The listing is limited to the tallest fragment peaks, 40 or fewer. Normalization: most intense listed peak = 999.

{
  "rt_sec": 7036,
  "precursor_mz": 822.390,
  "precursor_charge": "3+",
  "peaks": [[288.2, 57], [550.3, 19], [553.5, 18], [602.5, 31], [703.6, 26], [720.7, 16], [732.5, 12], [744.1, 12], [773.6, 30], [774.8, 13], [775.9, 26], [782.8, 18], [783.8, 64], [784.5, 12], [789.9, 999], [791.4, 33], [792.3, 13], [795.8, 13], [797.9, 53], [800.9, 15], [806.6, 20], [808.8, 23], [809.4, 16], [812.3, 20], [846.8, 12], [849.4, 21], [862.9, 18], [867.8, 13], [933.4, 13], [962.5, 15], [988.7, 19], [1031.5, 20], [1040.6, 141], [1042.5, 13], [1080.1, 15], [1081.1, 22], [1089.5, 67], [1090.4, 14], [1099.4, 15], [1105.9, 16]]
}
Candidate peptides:
  [TMT6plex]-LLSQHS[Phospho]VEYHDDELSDLR | 80%
  [TMT6plex]-LLS[Phospho]QHSVEYHDDELSDLR | 15%
Protein: 480-kDa ankyrinG (Ank3, W6PPR4) | Protein's organism: Mus musculus
Marked peaks for the leading candidate: y2 288.2, b8(2+) 602.5, b16(2+) 1089.5, y14-H3PO4(2+) 849.4, b5-NH3 791.4, b10-H3PO4(2+) 703.6, b16-H3PO4(2+) 1040.6, precursor-H3PO4(3+) 789.9, b5-NH3 iso1 792.3

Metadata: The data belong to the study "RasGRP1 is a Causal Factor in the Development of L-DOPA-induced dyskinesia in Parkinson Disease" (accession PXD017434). The sample under study is from Mus musculus. Conditions of this sample: material: striatum; treatment: L-DOPA; extract: phosphopeptide enrichment (Fe-NTA). The sample was digested using trypsin. MS/MS on Orbitrap Fusion, fragmentation by CID. Fragment masses are of low resolution, good to about 0.5 m/z.